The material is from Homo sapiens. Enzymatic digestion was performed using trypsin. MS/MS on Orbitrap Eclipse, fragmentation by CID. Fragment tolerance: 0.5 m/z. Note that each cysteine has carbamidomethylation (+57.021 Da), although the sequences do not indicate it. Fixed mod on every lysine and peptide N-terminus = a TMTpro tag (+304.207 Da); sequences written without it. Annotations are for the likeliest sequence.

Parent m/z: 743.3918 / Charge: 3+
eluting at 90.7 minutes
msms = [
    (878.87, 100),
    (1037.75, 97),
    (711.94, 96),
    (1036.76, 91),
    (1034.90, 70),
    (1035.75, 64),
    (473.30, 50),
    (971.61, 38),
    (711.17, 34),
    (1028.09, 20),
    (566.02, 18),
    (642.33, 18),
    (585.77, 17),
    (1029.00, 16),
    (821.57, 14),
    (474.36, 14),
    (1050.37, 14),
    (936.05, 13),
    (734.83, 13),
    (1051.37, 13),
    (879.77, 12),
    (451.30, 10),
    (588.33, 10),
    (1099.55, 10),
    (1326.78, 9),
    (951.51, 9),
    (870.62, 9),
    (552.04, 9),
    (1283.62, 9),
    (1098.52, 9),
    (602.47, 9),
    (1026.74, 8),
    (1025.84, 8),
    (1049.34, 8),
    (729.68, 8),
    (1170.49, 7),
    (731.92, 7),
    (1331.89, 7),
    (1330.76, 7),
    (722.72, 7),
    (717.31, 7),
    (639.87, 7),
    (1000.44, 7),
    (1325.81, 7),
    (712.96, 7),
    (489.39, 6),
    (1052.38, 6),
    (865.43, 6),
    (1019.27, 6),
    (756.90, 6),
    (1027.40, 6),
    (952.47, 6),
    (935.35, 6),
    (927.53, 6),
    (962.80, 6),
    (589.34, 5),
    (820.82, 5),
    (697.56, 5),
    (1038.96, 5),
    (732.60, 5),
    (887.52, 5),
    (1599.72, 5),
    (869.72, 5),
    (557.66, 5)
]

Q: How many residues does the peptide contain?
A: 16 residues in total.

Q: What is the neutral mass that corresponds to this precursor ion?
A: 2227.154 Da, i.e. (m/z − 1.00728) × 3.

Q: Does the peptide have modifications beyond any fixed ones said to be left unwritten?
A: None.

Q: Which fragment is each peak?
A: 473.30 is y4, 588.33 is y5 +D, 717.31 is y6 +E, 951.51 is y8 +SF, 1098.52 is y9 +F, 489.39 is b2 +AI, 602.47 is b3 +I, 887.52 is b5 +RE, 566.02 is b7(2+) +NE, 820.82 is b11(2+), 878.87 is b12(2+) +D, 935.35 is b13(2+) +N, 1027.40 is b15(2+) +AI, 870.62 is y14(2+) or b5-17, 474.36 is y4 13C, 952.47 is y8 13C

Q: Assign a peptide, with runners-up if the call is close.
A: AIIRENEFSFEDNAIR
Match confidence: very strong, 99%